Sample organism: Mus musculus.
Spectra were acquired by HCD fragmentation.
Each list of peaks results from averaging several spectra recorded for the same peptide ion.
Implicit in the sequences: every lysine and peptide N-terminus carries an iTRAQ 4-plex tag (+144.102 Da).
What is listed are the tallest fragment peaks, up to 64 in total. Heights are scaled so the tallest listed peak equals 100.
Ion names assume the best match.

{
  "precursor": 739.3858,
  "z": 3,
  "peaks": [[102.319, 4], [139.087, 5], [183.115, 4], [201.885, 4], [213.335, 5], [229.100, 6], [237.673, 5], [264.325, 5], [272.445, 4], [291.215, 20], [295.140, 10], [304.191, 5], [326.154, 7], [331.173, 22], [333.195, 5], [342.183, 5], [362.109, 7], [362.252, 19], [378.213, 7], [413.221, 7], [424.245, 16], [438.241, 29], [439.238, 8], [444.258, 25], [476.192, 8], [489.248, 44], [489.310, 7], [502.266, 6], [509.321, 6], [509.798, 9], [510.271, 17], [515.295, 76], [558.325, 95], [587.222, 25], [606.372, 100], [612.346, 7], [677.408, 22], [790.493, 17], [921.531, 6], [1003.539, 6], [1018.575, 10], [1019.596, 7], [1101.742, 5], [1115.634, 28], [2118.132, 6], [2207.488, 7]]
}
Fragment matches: internal PM at 229.10; y1 at 291.22; internal PPM at 326.15; b2 at 331.17; internal PML at 342.18; internal PPS[Phospho] at 362.11; y2 at 362.25; internal PMLA at 413.22; internal PPML at 439.24; b3 at 444.26; y3 at 509.32; y8^2+ at 509.80; internal PPMLA at 510.27; b4 at 515.30; y9^2+ at 558.33; internal PPS[Phospho]PQ at 587.22; y4 at 606.37; b5 at 612.35; y5 at 677.41; y6 at 790.49; y7 at 921.53; b9-H3PO4 at 1003.54; y8 at 1018.58; y8 M+1 at 1019.60; y9 at 1115.63
Best match: ADLAPPS[Phospho]PQPPMLAPFAK
Confidence: 0.99
Calculated mass: 2215.1356 Da
Intensity explained: 74%
Bonds covered: 13 of 17
Taxon: Mus musculus